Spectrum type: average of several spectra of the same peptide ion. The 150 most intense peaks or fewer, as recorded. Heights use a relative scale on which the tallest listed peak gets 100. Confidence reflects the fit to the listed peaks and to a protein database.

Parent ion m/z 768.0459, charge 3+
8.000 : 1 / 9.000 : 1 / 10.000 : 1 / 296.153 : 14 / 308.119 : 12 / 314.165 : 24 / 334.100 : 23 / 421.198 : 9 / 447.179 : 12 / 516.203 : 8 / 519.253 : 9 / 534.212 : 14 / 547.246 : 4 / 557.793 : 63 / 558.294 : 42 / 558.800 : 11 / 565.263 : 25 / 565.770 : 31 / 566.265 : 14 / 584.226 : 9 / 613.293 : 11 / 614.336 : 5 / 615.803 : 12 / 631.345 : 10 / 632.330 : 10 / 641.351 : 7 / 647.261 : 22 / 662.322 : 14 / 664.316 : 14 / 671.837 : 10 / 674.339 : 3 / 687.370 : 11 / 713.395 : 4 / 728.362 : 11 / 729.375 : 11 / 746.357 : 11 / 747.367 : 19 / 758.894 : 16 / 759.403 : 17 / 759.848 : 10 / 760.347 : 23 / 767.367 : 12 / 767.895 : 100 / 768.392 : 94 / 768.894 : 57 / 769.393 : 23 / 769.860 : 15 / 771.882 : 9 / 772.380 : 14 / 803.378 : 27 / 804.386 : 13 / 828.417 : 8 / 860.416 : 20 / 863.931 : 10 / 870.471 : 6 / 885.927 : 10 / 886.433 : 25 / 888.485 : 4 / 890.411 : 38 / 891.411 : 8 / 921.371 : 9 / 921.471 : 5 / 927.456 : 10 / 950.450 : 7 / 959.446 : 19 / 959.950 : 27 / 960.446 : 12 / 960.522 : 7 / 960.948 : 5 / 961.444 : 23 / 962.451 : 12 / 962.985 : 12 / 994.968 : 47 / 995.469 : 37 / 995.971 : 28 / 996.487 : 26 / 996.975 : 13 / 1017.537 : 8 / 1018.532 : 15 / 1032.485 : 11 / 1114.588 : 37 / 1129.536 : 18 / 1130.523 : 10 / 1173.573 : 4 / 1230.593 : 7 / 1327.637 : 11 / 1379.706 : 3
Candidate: (ac)-ATVAM(ox)DISKPTPAASGDEAAAAAK
Probability: 99%
Could also be: n/a
Modifications: acetylation on the N-terminus and oxidation on M5; Molecular formula: C96H160N26O37S; Theoretical neutral mass: 2301.1158 Da; Share of listed intensity explained: 48%; Backbone bonds with an ion: 15 of 23; Stretches of unproven order: A1-V3, E18-K24
Annotation:
296.15  b3-H2O
314.17  b3
334.10  internal AM(ox)D
447.18  internal AM(ox)DI
565.26  y13++
565.77  y13++ 13C
566.27  y13++ 13C2
615.80  y14++
631.35  y7
647.26  b6
662.32  b13-H2O++
664.32  y15++
728.36  y16++
746.36  y8
760.35  b7
769.86  b16-H2O++
771.88  y17++
772.38  y17++ 13C
803.38  y9
804.39  y9 13C
828.42  y18++
885.93  y19++
890.41  y10
891.41  y10 13C
927.46  y20-CH4SO++
950.45  y20-H2O++
959.45  y20++
959.95  y20++ 13C
960.45  y20++ 13C2
960.95  y20++ 13C3
961.44  y11
962.45  y11 13C
994.97  y21++
995.47  y21++ 13C
995.97  y21++ 13C2
996.49  y21++ 13C3
1032.49  y12
1129.54  y13
1130.52  y13 13C
1173.57  b11
1230.59  y14
1327.64  y15

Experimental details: Origin (species): Zea mays. Fragmentation: CID.